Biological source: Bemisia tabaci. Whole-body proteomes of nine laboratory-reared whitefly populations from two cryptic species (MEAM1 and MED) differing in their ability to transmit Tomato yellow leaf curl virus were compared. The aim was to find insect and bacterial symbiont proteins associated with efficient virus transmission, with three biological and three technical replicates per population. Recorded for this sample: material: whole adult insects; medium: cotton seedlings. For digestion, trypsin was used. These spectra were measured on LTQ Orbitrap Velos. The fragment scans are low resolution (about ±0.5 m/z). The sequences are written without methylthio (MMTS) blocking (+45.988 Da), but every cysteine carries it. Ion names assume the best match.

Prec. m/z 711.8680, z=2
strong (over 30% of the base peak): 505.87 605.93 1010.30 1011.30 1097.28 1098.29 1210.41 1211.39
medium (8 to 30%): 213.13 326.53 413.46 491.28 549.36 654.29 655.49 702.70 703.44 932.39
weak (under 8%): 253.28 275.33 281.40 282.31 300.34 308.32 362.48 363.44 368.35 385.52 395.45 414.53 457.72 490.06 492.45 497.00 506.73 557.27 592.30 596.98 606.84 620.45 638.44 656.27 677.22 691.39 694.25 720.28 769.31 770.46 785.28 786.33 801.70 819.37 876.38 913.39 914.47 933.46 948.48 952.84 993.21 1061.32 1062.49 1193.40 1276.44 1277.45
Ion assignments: 491.28 y4, 654.29 y5, 785.28 y6, 913.39 y7, 1010.30 y8, 505.87 y8(2+), 1097.28 y9, 549.36 y9(2+), 1210.41 y10, 605.93 y10(2+), 213.13 b2, 326.53 b3, 413.46 b4, 638.44 b6, 769.31 b7, 932.39 b8, 1061.32 b9, 1276.44 b11, 702.70 precursor-H2O(2+), 414.53 b4 13C, 492.45 y4 13C, 770.46 b7 13C, 786.33 y6 13C, 933.46 b8 13C, 1011.30 y8 13C, 1062.49 b9 13C, 1098.29 y9 13C, 1211.39 y10 13C
Sequence: IVISPQMYESQK
Match confidence: secure
PTMs: none
Formula: C63H103N15O20S
Calculated mass: 1421.7225 Da
Precursor error: -0.7 ppm
Bond coverage: 9 of 11
Observed mass: 1421.721 Da